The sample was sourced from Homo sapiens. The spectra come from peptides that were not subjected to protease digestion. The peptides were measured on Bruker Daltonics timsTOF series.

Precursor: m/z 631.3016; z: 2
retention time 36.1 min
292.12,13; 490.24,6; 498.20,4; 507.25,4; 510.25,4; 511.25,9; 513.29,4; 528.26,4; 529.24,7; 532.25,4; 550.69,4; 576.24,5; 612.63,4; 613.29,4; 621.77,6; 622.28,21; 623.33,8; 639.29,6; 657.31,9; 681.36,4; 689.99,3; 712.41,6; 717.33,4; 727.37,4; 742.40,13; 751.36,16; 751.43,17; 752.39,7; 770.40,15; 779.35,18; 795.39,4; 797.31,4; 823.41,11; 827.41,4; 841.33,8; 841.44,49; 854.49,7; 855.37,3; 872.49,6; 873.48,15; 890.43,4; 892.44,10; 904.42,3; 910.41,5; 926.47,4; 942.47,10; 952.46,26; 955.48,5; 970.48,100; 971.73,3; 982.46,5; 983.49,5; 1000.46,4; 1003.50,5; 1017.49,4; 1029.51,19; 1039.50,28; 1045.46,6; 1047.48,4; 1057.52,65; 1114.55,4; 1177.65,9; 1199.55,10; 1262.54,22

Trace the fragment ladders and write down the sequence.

Neutral precursor mass: 1260.589 Da, from m/z 631.3016 at charge 2+.

Here is the y series, read from the C-terminus and starting from water plus a proton (19.018):
y2 292.12: +273.10 = a mass that would fit S + W
y(n) 890.43: +598.31 = a gap (residues unknown)
y(n) 1003.50: +113.07 = L/I
From the last y ion up to MH+: 258.10 = possibly E + E

b ladder, starting at 1.007 for a proton, read from the N-terminus:
b(n) 528.26: +527.25 = a gap (residues unknown)
b(n) 657.31: +129.05 = E
b(n) 770.40: +113.09 = L/I
b(n) 841.44: +71.04 = A
b(n) 970.48: +129.04 = E
b(n) 1057.52: +87.04 = S
How far from the last b ion to MH+ minus water? 186.07 = W

b 528.26 plus y 890.43 differs from the neutral mass plus two protons by 156.09 = R

These singly charged ions give only part of the sequence: (258.10 Da)LRELAESW. Mass does not tell L from I, so L stands for either.

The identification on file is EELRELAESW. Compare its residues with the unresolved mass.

The gap of 258.10 is EE, calculated 258.085.
Calculated mass 1260.599 Da; observed 1260.589 Da.

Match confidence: 99%
Annotated peaks:
b(8)	970.48
b(9)	1057.52
b(7)	841.44
b(9)-H2O	1039.50
b(8)-H2O	952.46
a(9)	1029.51
b(6)	770.40
a(6)	742.40
y(2)	292.12
b(7)-H2O	823.41
b(5)	657.31
b(4)-NH3	511.25
b(6)-H2O	752.39
b(5)-H2O	639.29
y(8)	1003.50
y(7)	890.43
y(9)-H2O	1114.55
b(4)	528.26